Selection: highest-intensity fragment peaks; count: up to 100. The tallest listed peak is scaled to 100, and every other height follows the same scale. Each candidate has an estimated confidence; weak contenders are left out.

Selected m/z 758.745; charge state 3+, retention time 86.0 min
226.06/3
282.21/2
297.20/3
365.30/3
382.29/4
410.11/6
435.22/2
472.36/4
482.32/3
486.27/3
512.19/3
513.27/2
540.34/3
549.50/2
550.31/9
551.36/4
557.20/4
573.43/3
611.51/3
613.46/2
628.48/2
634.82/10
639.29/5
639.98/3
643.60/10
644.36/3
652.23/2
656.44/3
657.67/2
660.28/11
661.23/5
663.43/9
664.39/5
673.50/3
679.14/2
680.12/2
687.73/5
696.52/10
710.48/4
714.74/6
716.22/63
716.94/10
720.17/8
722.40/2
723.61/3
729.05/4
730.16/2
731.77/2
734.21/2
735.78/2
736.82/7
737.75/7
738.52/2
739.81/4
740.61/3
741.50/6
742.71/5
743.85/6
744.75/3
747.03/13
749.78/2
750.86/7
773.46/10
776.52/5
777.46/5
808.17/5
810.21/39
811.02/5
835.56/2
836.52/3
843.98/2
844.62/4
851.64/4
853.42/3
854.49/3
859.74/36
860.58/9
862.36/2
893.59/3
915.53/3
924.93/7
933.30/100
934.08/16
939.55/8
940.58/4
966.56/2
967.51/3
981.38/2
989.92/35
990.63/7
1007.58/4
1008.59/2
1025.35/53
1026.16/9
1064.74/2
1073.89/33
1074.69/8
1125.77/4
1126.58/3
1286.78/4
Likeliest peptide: (cam)-APAIFVVQNNRYAISTPVEK (prob. 0.75)
Observed mass: 2273.213 Da
Fragment ions: 226.06 b2 | 297.20 b3 | 410.11 b4 | 472.36 y4 | 557.20 b5 | 634.82 b11^2 | 656.44 b6 | 660.28 y6 | 661.23 y6 M+1 | 696.52 y12^2 | 716.22 b12^2 or y19^3 | 773.46 y7 | 810.21 y14^2 | 844.62 y8 | 859.74 y15^2 | 933.30 y16^2 | 989.92 y17^2 | 1007.58 y9 | 1008.59 y9 M+1 | 1025.35 y18^2 | 1073.89 y19^2

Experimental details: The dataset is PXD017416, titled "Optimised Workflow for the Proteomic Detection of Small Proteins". Taxon: Bacillus subtilis subsp. subtilis str. 168. The sample: strain: 168 trp+; material: cells; extract: Lys-C digest; method: LTQ Orbitrap Elite, CID. Precursor fragmentation: CID. The fragment scans are low resolution (about ±0.5 m/z).